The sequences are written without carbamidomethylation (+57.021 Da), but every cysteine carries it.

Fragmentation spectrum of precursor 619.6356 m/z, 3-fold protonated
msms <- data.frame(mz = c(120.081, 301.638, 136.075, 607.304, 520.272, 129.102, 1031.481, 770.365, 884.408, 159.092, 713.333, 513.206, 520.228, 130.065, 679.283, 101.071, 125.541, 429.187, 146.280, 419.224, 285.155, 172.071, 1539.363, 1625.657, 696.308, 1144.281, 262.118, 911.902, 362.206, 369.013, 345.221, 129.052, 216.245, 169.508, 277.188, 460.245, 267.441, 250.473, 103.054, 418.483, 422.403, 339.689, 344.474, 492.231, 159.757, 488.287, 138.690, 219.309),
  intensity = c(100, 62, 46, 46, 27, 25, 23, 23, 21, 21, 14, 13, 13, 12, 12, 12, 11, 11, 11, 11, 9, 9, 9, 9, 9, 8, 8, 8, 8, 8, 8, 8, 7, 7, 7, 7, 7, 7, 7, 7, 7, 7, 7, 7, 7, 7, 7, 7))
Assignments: 101.071 = imm(Q) | 120.081 = imm(F) | 129.102 = y1-H2O | 136.075 = imm(Y) | 159.092 = imm(W) | 172.071 = int(NG) | 262.118 = int(FN) | 285.155 = int(ING) | 362.206 = y3 | 419.224 = y4 | 429.187 = b3 | 520.272 = y5 | 607.304 = y6 | 696.308 = b6-NH3 | 713.333 = b6 | 770.365 = y7 | 884.408 = y8 | 1031.481 = y9
Rank 1: WNQINGLFNYSTGSQK, confident, 99%
Modifications: none
Theoretical neutral mass: 1855.8853 Da
Share of listed intensity explained: 58%
Backbone bonds with an ion: 9 of 15
Neutral mass: 1855.885 Da

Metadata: Proteins were digested with trypsin. The instrument used was Q Exactive HF-X. Fragment peaks have been charge-reduced to 1+ wherever their charge could be determined.